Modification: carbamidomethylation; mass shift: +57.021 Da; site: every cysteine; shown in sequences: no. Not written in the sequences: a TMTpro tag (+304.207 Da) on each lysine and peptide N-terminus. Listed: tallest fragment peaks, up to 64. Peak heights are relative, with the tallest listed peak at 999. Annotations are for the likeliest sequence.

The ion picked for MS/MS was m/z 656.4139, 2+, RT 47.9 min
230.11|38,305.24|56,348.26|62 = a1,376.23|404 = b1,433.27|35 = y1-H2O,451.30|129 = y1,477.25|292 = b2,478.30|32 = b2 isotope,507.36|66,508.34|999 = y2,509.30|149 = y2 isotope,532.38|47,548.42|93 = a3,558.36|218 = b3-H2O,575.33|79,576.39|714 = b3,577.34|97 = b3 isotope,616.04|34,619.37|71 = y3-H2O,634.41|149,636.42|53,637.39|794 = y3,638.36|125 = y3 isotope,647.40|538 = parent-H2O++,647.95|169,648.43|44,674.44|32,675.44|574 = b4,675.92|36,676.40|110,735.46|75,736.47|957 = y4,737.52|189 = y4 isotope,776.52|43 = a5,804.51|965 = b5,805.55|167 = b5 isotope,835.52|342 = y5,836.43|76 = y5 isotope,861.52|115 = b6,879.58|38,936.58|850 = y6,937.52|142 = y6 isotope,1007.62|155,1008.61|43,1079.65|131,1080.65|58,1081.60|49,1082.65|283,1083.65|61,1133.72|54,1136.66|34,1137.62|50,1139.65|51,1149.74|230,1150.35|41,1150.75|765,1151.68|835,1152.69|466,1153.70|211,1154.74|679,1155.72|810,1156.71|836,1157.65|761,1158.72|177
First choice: ATVVEGK [almost certain]
Modified residues: only the fixed ones
Molecular formula: C46[13C]14H104N10[15N]4O17
Mass error: +5.9 ppm
Intensity explained: 54%
Backbone bonds with an ion: 6 of 6
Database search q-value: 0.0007
Observed mass: 1310.813 Da
Order not shown by the fragments: none

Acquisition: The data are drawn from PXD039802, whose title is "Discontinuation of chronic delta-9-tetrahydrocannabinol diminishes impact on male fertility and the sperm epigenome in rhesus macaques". This sample is of Macaca mulatta origin. The peptides result from digestion with trypsin. Data were collected on Orbitrap Fusion. Fragment tolerance: 0.5 m/z.